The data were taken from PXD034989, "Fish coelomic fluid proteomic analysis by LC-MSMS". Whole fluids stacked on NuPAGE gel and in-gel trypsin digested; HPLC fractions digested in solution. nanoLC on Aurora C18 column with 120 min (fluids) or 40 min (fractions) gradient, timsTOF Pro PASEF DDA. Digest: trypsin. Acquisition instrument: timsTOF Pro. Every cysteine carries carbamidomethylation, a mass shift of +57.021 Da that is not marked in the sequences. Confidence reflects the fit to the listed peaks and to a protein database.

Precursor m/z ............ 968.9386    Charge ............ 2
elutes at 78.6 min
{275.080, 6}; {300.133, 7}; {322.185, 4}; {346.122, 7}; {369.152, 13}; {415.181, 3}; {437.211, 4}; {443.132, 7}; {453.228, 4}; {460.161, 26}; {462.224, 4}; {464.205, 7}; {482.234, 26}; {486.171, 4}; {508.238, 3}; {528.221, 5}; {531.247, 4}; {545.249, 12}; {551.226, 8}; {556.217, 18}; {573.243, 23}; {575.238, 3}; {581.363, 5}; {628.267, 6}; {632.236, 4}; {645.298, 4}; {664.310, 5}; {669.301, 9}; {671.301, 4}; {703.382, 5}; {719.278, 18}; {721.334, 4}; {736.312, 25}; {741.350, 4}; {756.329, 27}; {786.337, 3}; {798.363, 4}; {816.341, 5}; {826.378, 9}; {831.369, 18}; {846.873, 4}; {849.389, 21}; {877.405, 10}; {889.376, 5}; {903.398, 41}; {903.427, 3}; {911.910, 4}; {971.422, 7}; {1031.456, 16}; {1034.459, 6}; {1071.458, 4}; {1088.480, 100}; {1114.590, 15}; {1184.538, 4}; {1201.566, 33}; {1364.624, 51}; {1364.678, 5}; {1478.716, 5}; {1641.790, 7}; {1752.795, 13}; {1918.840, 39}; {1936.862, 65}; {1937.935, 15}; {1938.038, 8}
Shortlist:
1) NANCIYLGQFSDTMFR: confident, 99%
Chemical formula: C84H125N23O26S2 | Calculated mass: 1935.8608 Da | Precursor error: +1.0 ppm | Cleavages seen: 12 of 15 | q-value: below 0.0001
Peak identities:
{275.080, 6} <int NC>; {300.133, 7} <b3>; {322.185, 4} <y2>; {346.122, 7} <n/a>; {369.152, 13} <n/a>; {415.181, 3} <n/a>; {437.211, 4} <n/a>; {443.132, 7} <b4-NH3>; {453.228, 4} <y3>; {460.161, 26} <b4>; {462.224, 4} <n/a>; {464.205, 7} <n/a>; {482.234, 26} <n/a>; {486.171, 4} <n/a>; {508.238, 3} <n/a>; {528.221, 5} <n/a>; {531.247, 4} <n/a>; {545.249, 12} <a5>; {551.226, 8} <int NCIY>; {556.217, 18} <b5-NH3>; {573.243, 23} <b5>; {575.238, 3} <n/a>; {581.363, 5} <n/a>; {628.267, 6} <n/a>; {632.236, 4} <n/a>; {645.298, 4} <n/a>; {664.310, 5} <n/a>; {669.301, 9} <y5>; {671.301, 4} <n/a>; {703.382, 5} <n/a>; {719.278, 18} <b6-NH3>; {721.334, 4} <n/a>; {736.312, 25} <b6>; {741.350, 4} <n/a>; {756.329, 27} <y6>; {786.337, 3} <n/a>; {798.363, 4} <n/a>; {816.341, 5} <n/a>; {826.378, 9} <n/a>; {831.369, 18} <b7-H2O>; {846.873, 4} <n/a>; {849.389, 21} <b7>; {877.405, 10} <n/a>; {889.376, 5} <b8-NH3>; {903.398, 41} <y7>; {903.427, 3} <n/a>; {911.910, 4} <y15^2>; {971.422, 7} <n/a>; {1031.456, 16} <y8>; {1034.459, 6} <b9>; {1071.458, 4} <y9-NH3>; {1088.480, 100} <y9>; {1114.590, 15} <n/a>; {1184.538, 4} <y10-NH3>; {1201.566, 33} <y10>; {1364.624, 51} <y11>; {1364.678, 5} <n/a>; {1478.716, 5} <n/a>; {1641.790, 7} <n/a>; {1752.795, 13} <n/a>; {1918.840, 39} <n/a>; {1936.862, 65} <parent>; {1937.935, 15} <n/a>; {1938.038, 8} <n/a>